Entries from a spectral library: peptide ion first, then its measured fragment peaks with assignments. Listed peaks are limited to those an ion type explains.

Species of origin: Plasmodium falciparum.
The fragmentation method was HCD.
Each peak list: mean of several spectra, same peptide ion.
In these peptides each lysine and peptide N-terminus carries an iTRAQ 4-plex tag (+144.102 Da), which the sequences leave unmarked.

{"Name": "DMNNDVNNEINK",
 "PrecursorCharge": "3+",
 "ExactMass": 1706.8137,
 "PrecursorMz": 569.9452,
 "moz": [102.055, 145.109, 214.120, 216.099, 226.083, 229.094, 230.079, 244.094, 260.137, 291.216, 358.138, 363.184, 387.251, 388.233, 391.181, 405.260, 505.223, 518.345, 591.270, 602.240, 619.267, 629.377, 647.389, 717.268, 734.294, 744.407, 761.433, 833.364, 858.449, 875.477, 947.407],
 "rel": [8, 13, 3, 4, 7, 13, 5, 8, 13, 49, 8, 3, 4, 22, 14, 100, 23, 51, 3, 4, 25, 8, 11, 10, 95, 4, 8, 16, 8, 9, 8],
 "ann": ["imm E", "intact tag", "internal VN", "internal NE-28", "internal NE-18", "internal NN", "internal ND", "internal NE", "b1", "y1", "internal NNE", "a2", "y2-18", "y2-17", "b2", "y2", "b3", "y3", "a4", "b4-17", "b4", "y4-18", "y4", "b5-17", "b5", "y5-17", "y5", "b6", "y6-17", "y6", "b7"]}
Reliability: 99%

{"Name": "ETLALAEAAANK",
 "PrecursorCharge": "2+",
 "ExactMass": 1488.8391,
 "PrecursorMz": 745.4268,
 "moz": [145.108, 246.157, 274.152, 291.215, 357.190, 375.200, 388.231, 401.216, 405.258, 459.267, 460.290, 470.274, 476.295, 488.284, 541.311, 547.332, 559.321, 618.370, 672.406, 729.403, 736.424, 743.442, 747.412, 801.424, 818.449, 872.486, 931.534, 943.526, 1002.573],
 "rel": [17, 8, 11, 32, 6, 19, 12, 18, 26, 4, 16, 9, 34, 30, 4, 30, 100, 32, 28, 6, 4, 10, 20, 4, 33, 8, 19, 5, 11],
 "ann": ["intact tag", "a1", "b1", "y1", "b2-18", "b2", "y2-17", "y7-17(2+)", "y2", "y3-17", "a3", "b3-18", "y3", "b3", "b4-18", "y4", "b4", "y5", "b5", "y6-18", "precursor-18(2+)", "b6", "y6", "y7-17", "y7", "b7", "y8", "b8", "y9"]}
Reliability: 99%

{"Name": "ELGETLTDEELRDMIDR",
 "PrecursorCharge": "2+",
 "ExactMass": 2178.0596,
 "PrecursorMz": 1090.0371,
 "moz": [145.109, 158.092, 175.119, 246.157, 274.152, 387.236, 403.229, 444.257, 516.258, 534.270, 573.300, 579.783, 588.787, 631.282, 632.276, 649.297, 656.337, 674.349, 744.368, 753.365, 769.421, 795.378, 803.893, 823.404, 870.464, 896.919, 901.459, 918.484, 953.463, 985.497, 1002.980, 1081.029],
 "rel": [25, 11, 17, 9, 11, 15, 4, 20, 9, 100, 63, 4, 21, 9, 6, 24, 28, 22, 7, 4, 9, 4, 10, 4, 4, 4, 4, 5, 12, 5, 5, 6],
 "ann": ["intact tag", "y1-17", "y1", "a1", "b1", "b2", "y3", "b3", "y4-18", "y4", "b4", "y9-18(2+)", "y9(2+)", "y5-18", "y5-17", "y5", "b5-18", "b5", "y12-18(2+)", "y12(2+)", "b6-18", "y13-17(2+)", "y13(2+)", "b13(2+)", "b7-18", "y15(2+)", "y7-17", "y7", "y16(2+)", "b8-18", "b16(2+)", "precursor-18(2+)"]}
Reliability: 99%